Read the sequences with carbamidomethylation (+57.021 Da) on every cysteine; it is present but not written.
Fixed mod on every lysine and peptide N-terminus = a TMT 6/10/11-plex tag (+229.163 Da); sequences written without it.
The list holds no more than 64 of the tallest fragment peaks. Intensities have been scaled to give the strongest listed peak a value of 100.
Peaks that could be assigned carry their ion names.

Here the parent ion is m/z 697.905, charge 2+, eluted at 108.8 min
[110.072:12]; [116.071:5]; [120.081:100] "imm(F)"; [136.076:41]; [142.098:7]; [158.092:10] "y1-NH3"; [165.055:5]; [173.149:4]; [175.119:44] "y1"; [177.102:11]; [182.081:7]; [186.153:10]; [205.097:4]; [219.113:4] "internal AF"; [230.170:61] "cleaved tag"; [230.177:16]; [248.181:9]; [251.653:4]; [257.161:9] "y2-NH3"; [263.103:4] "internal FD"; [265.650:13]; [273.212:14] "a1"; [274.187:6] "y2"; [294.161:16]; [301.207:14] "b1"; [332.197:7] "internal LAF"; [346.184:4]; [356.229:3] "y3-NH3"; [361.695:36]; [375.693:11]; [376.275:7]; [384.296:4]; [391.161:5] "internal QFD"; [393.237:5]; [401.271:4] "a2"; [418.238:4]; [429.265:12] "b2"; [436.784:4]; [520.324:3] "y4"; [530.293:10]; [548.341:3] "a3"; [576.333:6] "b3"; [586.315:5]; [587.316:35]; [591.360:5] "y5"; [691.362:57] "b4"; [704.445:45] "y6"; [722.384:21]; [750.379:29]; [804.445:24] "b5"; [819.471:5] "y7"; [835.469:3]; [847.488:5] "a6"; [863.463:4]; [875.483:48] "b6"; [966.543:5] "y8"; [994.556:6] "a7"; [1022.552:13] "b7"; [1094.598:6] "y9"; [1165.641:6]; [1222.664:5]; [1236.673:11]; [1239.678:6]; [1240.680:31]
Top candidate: AQFDLAFVVR [firm]
Backbone bonds with an ion: 9 of 9
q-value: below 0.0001
From protein: Procollagen-lysine,2-oxoglutarate 5-dioxygenase 1 (PLOD1, Q02809)
Neutral mass: 1393.795 Da
Residues the ladder does not order: none

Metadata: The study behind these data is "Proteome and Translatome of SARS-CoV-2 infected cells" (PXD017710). Species sampled: Homo sapiens. Experimental condition: run type: fraction series; material: cells; fraction: 6. Proteins were digested with trypsin. The instrument was Q Exactive HF, and the fragmentation method was HCD.